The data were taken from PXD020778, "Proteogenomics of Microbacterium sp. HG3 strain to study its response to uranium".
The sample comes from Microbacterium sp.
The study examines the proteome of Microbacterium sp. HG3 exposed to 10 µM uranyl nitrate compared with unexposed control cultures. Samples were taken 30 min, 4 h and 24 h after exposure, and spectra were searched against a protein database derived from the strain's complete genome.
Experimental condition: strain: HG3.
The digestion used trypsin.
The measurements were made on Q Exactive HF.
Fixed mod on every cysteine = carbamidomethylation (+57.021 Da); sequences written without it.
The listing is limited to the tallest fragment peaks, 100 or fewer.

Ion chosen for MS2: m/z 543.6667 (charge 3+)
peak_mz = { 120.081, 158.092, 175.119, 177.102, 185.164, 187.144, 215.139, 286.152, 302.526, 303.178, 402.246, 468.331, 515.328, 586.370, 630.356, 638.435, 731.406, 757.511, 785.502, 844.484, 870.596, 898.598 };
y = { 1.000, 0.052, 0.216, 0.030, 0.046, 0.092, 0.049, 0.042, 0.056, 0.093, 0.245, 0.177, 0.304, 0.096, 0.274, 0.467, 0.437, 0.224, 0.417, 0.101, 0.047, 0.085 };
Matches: {"RLVVLGFLTDIVQR": "firm"}
Elemental formula: C75H129N21O19
Calculated monoisotopic mass: 1627.9774 Da
Intensity explained: 92%
Source protein: Fe-S cluster assembly protein SufD (sufD, A0AAJ6AR92)
Location: 369-382
Order not fixed by the main ion series: R1-V4, L5-G6
Assigned peaks: 120.081 immonium F, 158.092 y1-17, 175.119 y1, 187.144 internal LT-28, 215.139 internal LT, 286.152 y2-17, 303.178 y2, 402.246 y3, 468.331 b4, 515.328 y4, 630.356 y5, 638.435 b6, 731.406 y6, 757.511 a7, 785.502 b7, 844.484 y7